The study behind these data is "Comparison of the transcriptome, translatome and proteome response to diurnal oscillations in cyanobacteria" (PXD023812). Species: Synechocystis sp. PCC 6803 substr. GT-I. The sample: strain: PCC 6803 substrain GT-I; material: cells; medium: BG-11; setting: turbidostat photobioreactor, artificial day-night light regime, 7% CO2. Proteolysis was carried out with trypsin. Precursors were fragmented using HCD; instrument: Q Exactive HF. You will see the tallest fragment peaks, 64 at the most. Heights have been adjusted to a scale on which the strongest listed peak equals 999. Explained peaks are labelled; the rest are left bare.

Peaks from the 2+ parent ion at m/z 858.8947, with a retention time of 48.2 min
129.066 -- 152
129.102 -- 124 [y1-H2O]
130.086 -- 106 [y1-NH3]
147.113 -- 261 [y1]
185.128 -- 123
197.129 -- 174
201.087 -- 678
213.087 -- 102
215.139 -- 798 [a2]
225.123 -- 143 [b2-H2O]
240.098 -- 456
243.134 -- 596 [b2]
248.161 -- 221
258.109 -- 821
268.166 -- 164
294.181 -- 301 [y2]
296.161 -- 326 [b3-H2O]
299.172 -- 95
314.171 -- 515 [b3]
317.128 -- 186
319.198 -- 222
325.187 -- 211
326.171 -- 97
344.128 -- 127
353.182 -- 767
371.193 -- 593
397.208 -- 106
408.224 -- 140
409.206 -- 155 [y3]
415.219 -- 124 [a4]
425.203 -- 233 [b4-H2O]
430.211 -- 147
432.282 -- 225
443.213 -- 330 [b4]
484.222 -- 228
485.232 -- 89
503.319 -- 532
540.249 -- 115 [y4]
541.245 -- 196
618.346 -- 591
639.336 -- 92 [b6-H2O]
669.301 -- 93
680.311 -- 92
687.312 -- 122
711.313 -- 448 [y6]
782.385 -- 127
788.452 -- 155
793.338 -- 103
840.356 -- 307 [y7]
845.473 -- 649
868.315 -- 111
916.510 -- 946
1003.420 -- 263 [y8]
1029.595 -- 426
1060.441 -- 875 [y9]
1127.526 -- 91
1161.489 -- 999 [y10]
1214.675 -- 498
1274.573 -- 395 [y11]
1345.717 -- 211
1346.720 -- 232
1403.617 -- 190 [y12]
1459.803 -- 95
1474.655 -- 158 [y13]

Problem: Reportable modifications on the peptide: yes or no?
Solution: No.

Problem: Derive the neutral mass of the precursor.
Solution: The m/z less the proton mass (1.00728), all multiplied by 2, is 1715.775 Da.

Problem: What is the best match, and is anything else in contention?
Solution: ELAELTGYEGNMDFK
Certainty: 0.99
Alternative assignments: nothing close

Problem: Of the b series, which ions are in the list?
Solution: b2, b3 and b4.

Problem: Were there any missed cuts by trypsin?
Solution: Count: 0.

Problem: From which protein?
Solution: Slr0565 protein (slr0565, Q55392), residues 306 to 320.